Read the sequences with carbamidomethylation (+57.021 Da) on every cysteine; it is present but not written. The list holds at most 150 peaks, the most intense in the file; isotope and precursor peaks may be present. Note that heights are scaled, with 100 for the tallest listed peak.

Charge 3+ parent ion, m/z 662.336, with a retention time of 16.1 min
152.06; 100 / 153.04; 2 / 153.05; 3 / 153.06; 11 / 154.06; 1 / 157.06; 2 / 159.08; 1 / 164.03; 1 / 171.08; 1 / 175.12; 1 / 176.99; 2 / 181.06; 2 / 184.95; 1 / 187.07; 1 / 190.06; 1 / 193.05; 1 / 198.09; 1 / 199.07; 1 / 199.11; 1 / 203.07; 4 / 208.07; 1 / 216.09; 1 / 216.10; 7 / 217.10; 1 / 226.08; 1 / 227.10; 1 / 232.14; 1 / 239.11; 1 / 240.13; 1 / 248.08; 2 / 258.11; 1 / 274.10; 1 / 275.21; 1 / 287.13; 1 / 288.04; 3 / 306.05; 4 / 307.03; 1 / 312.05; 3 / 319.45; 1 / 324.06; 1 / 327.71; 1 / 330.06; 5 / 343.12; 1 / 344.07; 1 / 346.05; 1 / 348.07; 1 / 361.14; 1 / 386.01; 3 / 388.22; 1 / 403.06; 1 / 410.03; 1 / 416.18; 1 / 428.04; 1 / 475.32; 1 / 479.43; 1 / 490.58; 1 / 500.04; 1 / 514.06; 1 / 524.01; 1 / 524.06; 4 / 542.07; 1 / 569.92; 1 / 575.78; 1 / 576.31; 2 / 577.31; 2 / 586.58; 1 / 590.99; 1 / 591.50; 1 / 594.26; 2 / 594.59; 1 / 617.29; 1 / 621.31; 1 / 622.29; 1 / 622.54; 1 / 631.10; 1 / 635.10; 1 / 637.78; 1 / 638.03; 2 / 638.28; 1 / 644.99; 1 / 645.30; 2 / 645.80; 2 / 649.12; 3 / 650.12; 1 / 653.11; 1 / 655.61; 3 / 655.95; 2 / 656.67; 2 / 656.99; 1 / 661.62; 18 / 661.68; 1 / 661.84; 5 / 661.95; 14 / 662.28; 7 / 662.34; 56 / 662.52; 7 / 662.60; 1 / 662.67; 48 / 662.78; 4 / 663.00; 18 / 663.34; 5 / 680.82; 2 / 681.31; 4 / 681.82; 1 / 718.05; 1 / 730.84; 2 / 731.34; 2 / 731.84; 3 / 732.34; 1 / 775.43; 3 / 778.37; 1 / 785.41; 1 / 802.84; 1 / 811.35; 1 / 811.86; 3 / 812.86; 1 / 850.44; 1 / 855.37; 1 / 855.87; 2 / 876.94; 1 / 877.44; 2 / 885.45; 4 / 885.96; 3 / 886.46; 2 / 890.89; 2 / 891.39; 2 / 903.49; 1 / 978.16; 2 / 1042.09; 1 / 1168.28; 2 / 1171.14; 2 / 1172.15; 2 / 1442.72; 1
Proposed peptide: SQAEKPEPTNQGQDSLKK
How sure: 0.80
Peak identities: [(275.21, "y2"), (475.32, "y4"), (775.43, "y7"), (388.22, "y7^2"), (903.49, "y8"), (785.41, "y14^2"), (885.45, "y16^2"), (216.10, "b2"), (287.13, "b3"), (416.18, "b4"), (876.94, "y16-NH3^2"), (198.09, "b2-H2O"), (199.07, "b2-NH3"), (656.67, "prec-NH3^3"), (662.34, "prec^3"), (217.10, "b2 13C"), (662.67, "prec^3 13C"), (663.00, "prec^3 13C2"), (663.34, "prec^3 13C3"), (877.44, "y16-NH3^2 13C")]

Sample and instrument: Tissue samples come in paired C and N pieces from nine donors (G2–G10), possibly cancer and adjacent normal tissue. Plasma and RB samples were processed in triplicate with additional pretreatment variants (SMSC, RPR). Protein digestion was performed with trypsin. Tandem mass spectra were obtained by HCD.